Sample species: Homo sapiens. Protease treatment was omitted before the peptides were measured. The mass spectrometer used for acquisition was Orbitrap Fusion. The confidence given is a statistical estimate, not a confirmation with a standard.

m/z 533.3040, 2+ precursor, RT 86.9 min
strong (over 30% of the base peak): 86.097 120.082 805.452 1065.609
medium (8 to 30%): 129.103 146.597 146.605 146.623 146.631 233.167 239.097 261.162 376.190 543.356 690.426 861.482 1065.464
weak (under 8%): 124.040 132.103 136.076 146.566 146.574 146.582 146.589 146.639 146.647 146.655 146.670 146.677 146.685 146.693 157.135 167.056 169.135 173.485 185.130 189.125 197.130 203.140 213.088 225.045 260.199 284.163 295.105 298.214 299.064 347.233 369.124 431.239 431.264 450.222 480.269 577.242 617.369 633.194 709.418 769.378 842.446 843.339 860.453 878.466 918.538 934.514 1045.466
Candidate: FLDFPVSKL (confidence 99%)
Modifications: none; Monoisotopic mass: 1064.5906 Da; Precursor error: +2.6 ppm; Matched intensity: 52%; Organism: Homo sapiens; Neutral mass: 1064.593 Da; Order taken from the database: P5-V6
Peak annotations: L/I immonium 86.097; F immonium 120.082; y1 132.103; a2 233.167; y2 260.199; b2 261.162; int. PVS 284.163; y3 347.233; b3 376.190; y5 543.356; y6 690.426; y7 805.452; y8 918.538; b8 934.514; precursor 1065.609